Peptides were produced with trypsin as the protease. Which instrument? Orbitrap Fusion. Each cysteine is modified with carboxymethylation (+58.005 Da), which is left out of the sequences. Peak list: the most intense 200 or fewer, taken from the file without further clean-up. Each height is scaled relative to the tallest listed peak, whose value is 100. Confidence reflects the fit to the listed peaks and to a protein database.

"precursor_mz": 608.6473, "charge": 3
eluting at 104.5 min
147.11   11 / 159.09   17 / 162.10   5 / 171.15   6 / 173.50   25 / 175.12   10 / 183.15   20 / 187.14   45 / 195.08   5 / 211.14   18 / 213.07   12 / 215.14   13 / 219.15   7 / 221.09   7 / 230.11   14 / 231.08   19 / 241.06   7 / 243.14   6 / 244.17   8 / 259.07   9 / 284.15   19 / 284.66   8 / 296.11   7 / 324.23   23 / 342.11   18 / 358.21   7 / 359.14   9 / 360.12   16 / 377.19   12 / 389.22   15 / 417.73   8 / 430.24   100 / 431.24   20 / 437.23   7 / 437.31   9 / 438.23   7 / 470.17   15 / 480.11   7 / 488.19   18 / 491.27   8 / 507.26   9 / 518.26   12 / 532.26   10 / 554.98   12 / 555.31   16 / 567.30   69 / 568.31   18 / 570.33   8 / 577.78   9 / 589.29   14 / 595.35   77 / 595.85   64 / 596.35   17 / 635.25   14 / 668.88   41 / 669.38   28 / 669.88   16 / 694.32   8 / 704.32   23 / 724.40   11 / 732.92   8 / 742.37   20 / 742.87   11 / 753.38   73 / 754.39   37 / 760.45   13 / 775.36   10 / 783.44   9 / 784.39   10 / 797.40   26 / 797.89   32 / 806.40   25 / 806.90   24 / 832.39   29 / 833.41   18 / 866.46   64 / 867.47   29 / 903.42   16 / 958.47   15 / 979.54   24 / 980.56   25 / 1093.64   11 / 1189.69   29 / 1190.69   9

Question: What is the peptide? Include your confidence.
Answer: CPTQFPLILWHPSAR
Estimated probability: 99%

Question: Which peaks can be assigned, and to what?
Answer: 159.09 (Imm-W), 175.12 (y1), 183.15 (int. PL-CO), 211.14 (int. PL), 230.11 (int. TQ), 231.08 (a2), 241.06 (b2-H2O), 259.07 (b2), 284.15 (y5 2+), 284.66 (y5 2+ iso1), 324.23 (int. PLI), 342.11 (b3-H2O), 358.21 (int. FPL), 360.12 (b3), 377.19 (y6 2+), 430.24 (y4), 431.24 (y4 iso1), 437.23 (int. LWH), 437.31 (int. PLIL), 470.17 (b4-H2O), 488.19 (b4), 554.98 (y14 3+), 555.31 (y14 3+ iso1), 567.30 (y5), 568.31 (y5 iso1), 595.35 (y10 2+), 595.85 (y10 2+ iso1), 596.35 (y10 2+ iso2), 635.25 (b5), 668.88 (y11 2+), 669.38 (y11 2+ iso1), 724.40 (y12-NH3 2+), 732.92 (y12 2+), 753.38 (y6), 754.39 (y6 iso1), 760.45 (int. PLILWH), 783.44 (y13 2+), 866.46 (y7), 867.47 (y7 iso1), 958.47 (b8), 979.54 (y8), 980.56 (y8 iso1), 1189.69 (y10), 1190.69 (y10 iso1)